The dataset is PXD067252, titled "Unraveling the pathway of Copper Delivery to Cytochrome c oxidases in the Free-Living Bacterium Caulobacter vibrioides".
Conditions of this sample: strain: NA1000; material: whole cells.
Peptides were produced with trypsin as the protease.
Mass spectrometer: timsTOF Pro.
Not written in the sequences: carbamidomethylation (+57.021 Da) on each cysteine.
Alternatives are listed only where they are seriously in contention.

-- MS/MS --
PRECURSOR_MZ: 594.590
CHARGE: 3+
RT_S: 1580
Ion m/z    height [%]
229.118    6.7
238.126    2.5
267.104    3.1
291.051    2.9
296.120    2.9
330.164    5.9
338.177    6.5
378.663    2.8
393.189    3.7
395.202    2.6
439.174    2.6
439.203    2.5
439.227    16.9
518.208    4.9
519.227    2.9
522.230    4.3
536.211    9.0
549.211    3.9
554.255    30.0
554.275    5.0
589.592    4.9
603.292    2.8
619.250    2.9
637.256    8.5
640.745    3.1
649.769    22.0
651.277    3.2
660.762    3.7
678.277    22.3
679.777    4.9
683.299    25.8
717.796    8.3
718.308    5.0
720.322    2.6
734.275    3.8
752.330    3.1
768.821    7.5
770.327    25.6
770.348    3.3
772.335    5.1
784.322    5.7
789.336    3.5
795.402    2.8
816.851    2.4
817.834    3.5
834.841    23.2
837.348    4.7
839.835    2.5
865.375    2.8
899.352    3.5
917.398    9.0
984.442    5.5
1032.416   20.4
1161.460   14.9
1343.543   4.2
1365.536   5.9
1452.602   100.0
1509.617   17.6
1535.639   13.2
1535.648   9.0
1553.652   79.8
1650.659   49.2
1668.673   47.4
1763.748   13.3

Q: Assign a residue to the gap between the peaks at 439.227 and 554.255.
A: They sit 115.028 apart, and that matches aspartate (D) (residue mass 115.027).

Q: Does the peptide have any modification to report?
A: The answer is no.

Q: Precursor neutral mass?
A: Computed: 1780.748 Da. Method: (m/z − 1.00728) × 3.

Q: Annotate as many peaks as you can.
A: 338.177 [y2 +YR], 439.227 [y3 +T], 554.255 [y4 +D], 683.299 [y5 +E], 770.327 [y6 +S], 917.398 [y7 +F], 1032.416 [y8 +D], 1161.460 [y9 +E], 649.769 [y10²⁺ +H], 678.277 [y11²⁺ +G], 1452.602 [y12 +P], 1553.652 [y13 +T], 1668.673 [y14 +D], 834.841 [y14²⁺], 229.118 [b2 +LD], 330.164 [b3 +T], 865.375 [b8], 1343.543 [b12], 752.330 [y6-H2O], 717.796 [y12-H2O²⁺], 1535.639 [y13-H2O], 768.821 [y13-NH3²⁺], 1650.659 [y14-H2O], 603.292 [b6-H2O], 393.189 [internal TPGH], 536.211 [internal PGHED]

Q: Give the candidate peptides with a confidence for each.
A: LDTPGHEDFSEDTYR [99%]

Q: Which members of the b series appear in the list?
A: b2, b3, b8 and b12.

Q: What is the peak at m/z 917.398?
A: Ion: y7. m/z: 917.398. Corresponds to the last 7 residues (FSEDTYR), charge 1+.

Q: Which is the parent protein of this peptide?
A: Peptide chain release factor 3 (prfC, A0A0H3C769), residues 86 to 100.

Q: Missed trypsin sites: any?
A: No site was missed.